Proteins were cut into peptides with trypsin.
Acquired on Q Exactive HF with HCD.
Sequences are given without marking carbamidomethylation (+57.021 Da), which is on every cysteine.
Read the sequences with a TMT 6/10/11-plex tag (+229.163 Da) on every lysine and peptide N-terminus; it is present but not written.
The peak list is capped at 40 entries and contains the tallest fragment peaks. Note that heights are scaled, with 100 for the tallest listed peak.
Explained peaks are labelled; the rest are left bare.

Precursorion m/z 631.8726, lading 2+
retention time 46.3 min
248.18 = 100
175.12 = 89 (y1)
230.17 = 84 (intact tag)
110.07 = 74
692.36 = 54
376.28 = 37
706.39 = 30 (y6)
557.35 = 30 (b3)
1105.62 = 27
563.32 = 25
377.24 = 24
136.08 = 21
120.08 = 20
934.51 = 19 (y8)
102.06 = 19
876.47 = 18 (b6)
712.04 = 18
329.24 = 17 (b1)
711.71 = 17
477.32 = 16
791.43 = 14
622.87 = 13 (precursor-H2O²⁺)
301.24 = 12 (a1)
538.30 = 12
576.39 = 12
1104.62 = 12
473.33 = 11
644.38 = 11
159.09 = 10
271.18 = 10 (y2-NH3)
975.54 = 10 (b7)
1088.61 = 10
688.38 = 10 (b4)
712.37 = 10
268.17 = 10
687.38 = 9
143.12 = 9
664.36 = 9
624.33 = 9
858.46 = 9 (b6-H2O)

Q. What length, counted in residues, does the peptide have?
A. 9 amino acid residues.

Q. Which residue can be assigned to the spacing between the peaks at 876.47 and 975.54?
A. A residue mass of 99.07, that of valine (V), matches the observed gap of 99.07.

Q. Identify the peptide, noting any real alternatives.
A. VLDMTSVIR (secure)

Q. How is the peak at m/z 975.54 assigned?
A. The signal at m/z 975.54 is annotated b7: the first 7 residues (VLDMTSV), charge 1+.

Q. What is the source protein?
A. Kininogen-1 (Kng1, P08934), residues 372 to 380; the same sequence is also encoded elsewhere (other genes: 2).

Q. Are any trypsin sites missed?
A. No, none.